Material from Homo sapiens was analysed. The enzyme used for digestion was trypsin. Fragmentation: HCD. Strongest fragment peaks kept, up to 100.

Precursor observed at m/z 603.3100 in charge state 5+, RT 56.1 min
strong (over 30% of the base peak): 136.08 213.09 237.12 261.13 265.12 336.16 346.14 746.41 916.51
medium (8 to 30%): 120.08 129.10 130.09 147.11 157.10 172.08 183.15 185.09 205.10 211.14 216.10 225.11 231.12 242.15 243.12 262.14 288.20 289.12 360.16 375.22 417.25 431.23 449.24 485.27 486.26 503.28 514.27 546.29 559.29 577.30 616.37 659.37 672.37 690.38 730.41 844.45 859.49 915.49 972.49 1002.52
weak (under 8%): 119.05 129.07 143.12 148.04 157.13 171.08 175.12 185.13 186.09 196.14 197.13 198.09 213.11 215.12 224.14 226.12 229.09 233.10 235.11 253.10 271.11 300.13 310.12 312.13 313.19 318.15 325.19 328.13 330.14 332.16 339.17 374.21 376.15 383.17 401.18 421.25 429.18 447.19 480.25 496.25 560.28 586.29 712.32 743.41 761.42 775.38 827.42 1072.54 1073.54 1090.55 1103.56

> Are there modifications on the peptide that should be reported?
None to report.

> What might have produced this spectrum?
- TYALQLANTNPLYPDFSTSANNIQIDK	0.90

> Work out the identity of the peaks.
120.08 (immonium F), 129.10 (y1-18), 130.09 (y1-17), 136.08 (immonium Y), 147.11 (y1), 157.13 (internal AL-28), 183.15 (internal PL-28), 185.09 (internal PD-28), 185.13 (internal AL), 186.09 (internal AN), 198.09 (internal NT-18), 211.14 (internal PL), 213.09 (internal PD), 216.10 (internal NT), 229.09 (internal NN), 235.11 (internal YA), 237.12 (a2), 242.15 (internal LQ), 262.14 (y2), 265.12 (b2), 300.13 (internal ANN), 312.13 (internal NTN-18), 313.19 (internal ALQ), 318.15 (b3-18), 325.19 (internal NPL), 330.14 (internal NTN), 336.16 (b3), 360.16 (internal PDF), 374.21 (internal PLY), 375.22 (y3), 376.15 (internal YPD), 401.18 (internal ANTN), 421.25 (a4), 431.23 (b4-18), 447.19 (internal PDFS), 449.24 (b4), 485.27 (y4-18), 486.26 (y4-17), 503.28 (y4), 559.29 (b5-18), 560.28 (b5-17), 577.30 (b5), 586.29 (internal PLYPD), 616.37 (y5), 672.37 (b6-18), 690.38 (b6), 730.41 (y6), 743.41 (b7-18), 761.42 (b7), 775.38 (y14^2+), 827.42 (y7-17), 844.45 (y7), 915.49 (y8), 1002.52 (y9), 1072.54 (b10-18), 1073.54 (b10-17), 1090.55 (b10), 1103.56 (y10)

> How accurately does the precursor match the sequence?
The calculated m/z equals 603.3048; accordingly, the error equals +8.6 ppm.

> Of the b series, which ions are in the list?
b2, b3, b4, b5, b6, b7 and b10.

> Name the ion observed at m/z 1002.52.
m/z 1002.52: y9, the last 9 residues (SANNIQIDK), charge 1+.